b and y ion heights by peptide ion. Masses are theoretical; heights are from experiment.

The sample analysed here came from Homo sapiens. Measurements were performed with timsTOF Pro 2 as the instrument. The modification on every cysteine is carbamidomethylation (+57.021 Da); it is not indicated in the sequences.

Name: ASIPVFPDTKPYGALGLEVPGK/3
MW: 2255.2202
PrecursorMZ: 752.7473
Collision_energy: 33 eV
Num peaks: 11
301.187 100 y3
468.282 30 b5
699.404 55 y7
715.406 95 y14²⁺
812.488 45 y8
821.446 73 y16²⁺
894.980 86 y17²⁺
944.514 28 y18²⁺
993.041 36 y19²⁺
1049.583 79 y20²⁺
1200.662 56 y12

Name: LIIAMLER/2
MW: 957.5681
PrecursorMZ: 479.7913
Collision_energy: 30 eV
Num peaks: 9
227.175 35 b2
304.162 24 y2
417.246 35 y3
542.337 35 b5
548.286 26 y4
619.323 90 y5
732.407 100 y6
784.464 29 b7
845.491 31 y7

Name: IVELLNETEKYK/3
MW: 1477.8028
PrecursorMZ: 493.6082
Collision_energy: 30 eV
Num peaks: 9
342.202 78 b3
512.769 87 y8²⁺
668.361 42 y5
683.367 100 y11²⁺
797.404 49 y6
911.447 53 y7
912.504 32 b8
1024.531 59 y8
1137.615 72 y9

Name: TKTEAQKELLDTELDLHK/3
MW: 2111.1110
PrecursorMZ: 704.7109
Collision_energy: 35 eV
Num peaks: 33
284.172 34 y2
331.198 47 b3
397.256 44 y3
458.740 60 b8²⁺
460.240 54 b4
512.283 52 y4
515.282 52 b9²⁺
531.277 50 b5
542.288 36 y9²⁺
571.824 58 b10²⁺
598.830 62 y10²⁺
625.367 25 y5
629.338 100 b11²⁺
659.336 45 b6
679.862 44 b12²⁺
727.398 58 y12²⁺
744.383 56 b13²⁺
754.409 42 y6
787.431 32 b7
800.925 66 b14²⁺
826.946 22 y14²⁺
855.457 32 y7
858.439 56 b15²⁺
891.468 51 y15²⁺
914.981 58 b16²⁺
916.473 23 b8
941.991 93 y16²⁺
970.484 25 y8
1029.557 40 b9
1083.568 25 y9
1142.642 36 b10
1325.695 25 y11
1453.790 9 y12

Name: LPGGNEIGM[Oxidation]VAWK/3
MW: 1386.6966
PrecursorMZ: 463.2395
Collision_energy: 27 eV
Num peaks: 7
439.230 62 b5
568.273 87 b6
637.814 66 y12²⁺
650.333 30 y5
681.357 42 b7
707.354 100 y6
738.378 41 b8

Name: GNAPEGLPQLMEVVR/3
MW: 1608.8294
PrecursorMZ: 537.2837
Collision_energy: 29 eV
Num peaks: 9
373.256 42 y3
486.271 85 y8²⁺
502.298 100 y4
633.339 67 y5
639.310 63 b7
684.371 80 y12²⁺
746.423 66 y6
874.482 40 y7
971.534 48 y8

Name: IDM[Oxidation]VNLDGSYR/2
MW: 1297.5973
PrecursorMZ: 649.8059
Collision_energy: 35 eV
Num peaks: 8
229.118 100 b2
338.182 50 y2
376.154 64 b3
482.236 50 y4
597.263 64 y5
710.347 97 y6
824.390 41 y7
923.458 43 y8